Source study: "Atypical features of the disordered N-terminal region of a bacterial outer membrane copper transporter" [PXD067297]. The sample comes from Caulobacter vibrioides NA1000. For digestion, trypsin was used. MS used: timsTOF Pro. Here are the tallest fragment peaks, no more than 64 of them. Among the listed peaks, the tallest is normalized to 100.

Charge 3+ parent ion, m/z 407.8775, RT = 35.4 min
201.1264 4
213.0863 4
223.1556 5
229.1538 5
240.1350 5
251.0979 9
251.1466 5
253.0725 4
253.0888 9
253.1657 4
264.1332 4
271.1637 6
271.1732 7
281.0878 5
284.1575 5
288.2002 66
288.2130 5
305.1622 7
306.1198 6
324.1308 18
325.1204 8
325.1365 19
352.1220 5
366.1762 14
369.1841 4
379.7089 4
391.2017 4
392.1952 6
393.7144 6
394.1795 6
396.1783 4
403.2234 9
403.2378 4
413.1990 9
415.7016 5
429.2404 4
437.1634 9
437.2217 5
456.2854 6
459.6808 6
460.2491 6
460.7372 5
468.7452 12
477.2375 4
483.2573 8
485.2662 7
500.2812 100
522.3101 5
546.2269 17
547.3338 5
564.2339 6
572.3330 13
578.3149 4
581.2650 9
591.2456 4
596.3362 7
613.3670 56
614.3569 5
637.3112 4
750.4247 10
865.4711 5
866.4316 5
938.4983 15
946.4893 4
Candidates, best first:
1) DGLADHLPDLR, probability 0.99
PTMs: none | Monoisotopic mass: 1220.6149 Da | Mass error: -3.5 ppm | Explained intensity: 51% | Bonds covered: 6 of 10 | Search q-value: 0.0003
Annotation: 213.0863: internal-PD, 223.1556: internal-HL-CO, 251.1466: internal-HL, 271.1732: y(2)-NH3, 288.2002: y(2), 324.1308: internal-ADH, 366.1762: internal-DHL, 403.2234: y(3), 468.7452: y(8)^2, 483.2573: y(4)-NH3, 500.2812: y(4), 591.2456: b(6)-H2O, 596.3362: y(5)-NH3, 613.3670: y(5), 750.4247: y(6)